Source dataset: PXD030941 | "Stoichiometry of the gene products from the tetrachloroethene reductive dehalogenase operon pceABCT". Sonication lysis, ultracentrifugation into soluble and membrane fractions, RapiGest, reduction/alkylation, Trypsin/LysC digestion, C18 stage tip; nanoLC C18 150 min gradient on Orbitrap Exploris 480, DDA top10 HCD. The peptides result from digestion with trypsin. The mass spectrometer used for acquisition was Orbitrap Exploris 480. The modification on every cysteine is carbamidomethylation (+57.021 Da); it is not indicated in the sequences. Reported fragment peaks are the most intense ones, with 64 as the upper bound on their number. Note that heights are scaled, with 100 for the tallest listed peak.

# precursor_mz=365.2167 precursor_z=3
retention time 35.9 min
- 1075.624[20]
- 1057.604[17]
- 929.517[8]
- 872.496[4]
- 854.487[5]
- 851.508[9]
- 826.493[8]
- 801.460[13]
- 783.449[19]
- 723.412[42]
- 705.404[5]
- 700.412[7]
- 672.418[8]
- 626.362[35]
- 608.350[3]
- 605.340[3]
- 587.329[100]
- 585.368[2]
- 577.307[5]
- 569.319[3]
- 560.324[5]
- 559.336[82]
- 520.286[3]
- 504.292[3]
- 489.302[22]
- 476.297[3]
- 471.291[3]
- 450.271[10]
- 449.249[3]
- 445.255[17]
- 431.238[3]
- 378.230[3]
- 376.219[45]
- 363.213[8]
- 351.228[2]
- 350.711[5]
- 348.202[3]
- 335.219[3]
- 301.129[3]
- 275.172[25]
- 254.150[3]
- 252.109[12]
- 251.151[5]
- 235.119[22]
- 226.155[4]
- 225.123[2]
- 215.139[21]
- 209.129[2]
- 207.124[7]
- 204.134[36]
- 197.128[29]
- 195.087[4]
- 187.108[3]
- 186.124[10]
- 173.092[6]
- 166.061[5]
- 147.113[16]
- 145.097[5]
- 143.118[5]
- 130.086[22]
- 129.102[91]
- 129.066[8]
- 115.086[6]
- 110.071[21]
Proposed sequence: EIKPHLTAGK
Confidence in the match: 99%
Molecular formula: C49H84N14O14
Calculated monoisotopic mass: 1092.6291 Da
Mass error: -0.8 ppm
Explained intensity: 70%
Residues the ladder does not order: E1-I2
Identified fragments: 110.071: Imm-H, 129.066: internal AG, 129.102: y1-H2O, 130.086: y1-NH3, 145.097: internal TA-CO, 147.113: y1, 173.092: internal TA, 186.124: y2-H2O, 187.108: y2-NH3, 204.134: y2, 207.124: internal PH-CO, 215.139: a2, 225.123: b2-H2O, 226.155: internal KP, 235.119: internal PH, 251.151: internal HL, 275.172: y3, 348.202: internal PHL, 350.711: b6-H2O²⁺, 363.213: internal KPH, 376.219: y4, 449.249: internal PHLT, 450.271: b4-H2O, 471.291: y5-H2O, 476.297: internal IKPH, 489.302: y5, 520.286: internal PHLTA, 577.307: internal PHLTAG, 587.329: b5-H2O, 605.340: b5, 608.350: y6-H2O, 626.362: y6, 700.412: b6-H2O, 705.404: y7-H2O, 723.412: y7, 801.460: b7-H2O, 851.508: y8, 872.496: b8-H2O, 929.517: b9-H2O